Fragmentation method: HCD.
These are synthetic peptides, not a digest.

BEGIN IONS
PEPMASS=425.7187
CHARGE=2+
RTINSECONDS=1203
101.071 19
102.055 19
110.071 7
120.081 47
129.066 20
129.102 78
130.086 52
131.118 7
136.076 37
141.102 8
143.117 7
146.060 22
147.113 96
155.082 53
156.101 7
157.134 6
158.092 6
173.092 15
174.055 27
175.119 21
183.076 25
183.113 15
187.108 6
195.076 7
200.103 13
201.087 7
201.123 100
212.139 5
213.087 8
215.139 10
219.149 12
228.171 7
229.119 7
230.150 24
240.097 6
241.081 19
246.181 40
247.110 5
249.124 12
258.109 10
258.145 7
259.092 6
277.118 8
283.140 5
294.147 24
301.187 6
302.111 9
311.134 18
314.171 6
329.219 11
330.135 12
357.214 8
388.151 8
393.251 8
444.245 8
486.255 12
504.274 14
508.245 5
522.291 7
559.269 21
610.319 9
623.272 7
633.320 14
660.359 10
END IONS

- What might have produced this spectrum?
  EAQEFVK
Estimated confidence: confident

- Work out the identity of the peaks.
  imm(Q) 101.071, a1 102.055, imm(F) 120.081, y1-H2O 129.102, y1-NH3 130.086, y1 147.113, a2 173.092, b2-H2O 183.076, b2 201.087, y2-H2O 228.171, y2 246.181, b3-H2O 311.134, y3 393.251, y4 522.291, y5-NH3 633.320